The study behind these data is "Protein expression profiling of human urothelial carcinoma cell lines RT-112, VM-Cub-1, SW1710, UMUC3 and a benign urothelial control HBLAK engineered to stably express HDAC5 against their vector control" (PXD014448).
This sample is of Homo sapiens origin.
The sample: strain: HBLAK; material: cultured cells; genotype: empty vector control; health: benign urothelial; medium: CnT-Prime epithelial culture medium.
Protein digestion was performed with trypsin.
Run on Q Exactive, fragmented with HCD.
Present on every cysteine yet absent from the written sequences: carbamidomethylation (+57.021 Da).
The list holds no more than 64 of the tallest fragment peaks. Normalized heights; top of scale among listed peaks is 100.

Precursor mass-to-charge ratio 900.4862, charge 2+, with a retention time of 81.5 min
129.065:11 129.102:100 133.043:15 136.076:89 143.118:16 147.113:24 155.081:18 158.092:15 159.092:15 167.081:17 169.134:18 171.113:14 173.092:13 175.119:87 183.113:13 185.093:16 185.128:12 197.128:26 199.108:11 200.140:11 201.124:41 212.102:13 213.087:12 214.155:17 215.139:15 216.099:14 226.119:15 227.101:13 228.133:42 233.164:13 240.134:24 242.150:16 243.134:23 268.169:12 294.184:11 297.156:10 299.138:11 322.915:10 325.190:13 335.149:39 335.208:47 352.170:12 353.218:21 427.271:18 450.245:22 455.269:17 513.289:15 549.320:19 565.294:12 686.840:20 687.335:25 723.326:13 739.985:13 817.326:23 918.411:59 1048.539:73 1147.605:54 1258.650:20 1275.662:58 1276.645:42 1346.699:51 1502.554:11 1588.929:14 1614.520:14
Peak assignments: 175.119 (y1 +R); 450.245 (y3 +FQ); 549.320 (y4 +V); 1048.539 (y8); 1147.605 (y9 +V); 1275.662 (y10 +Q); 1346.699 (y11 +A); 240.134 (b2 +(pyro)-QK); 353.218 (b3 +L); 158.092 (y1-NH3); 565.294 (y9-H2O++); 1258.650 (y10-NH3); 335.208 (b3-H2O)
Hits:
1) (pyro)-QKLTAQVEQLEVFQR 99%
Chemical formula: C80H130N22O25; Calculated monoisotopic mass: 1798.9577 Da; Precursor error: +0.1 ppm; Matched intensity: 32%; From protein: Nuclear mitotic apparatus protein 1 (NUMA1, Q14980); Location: 1531-1545; Taxon: Homo sapiens; Order not shown by the fragments: Q1-K2, E8-E11, F13-Q14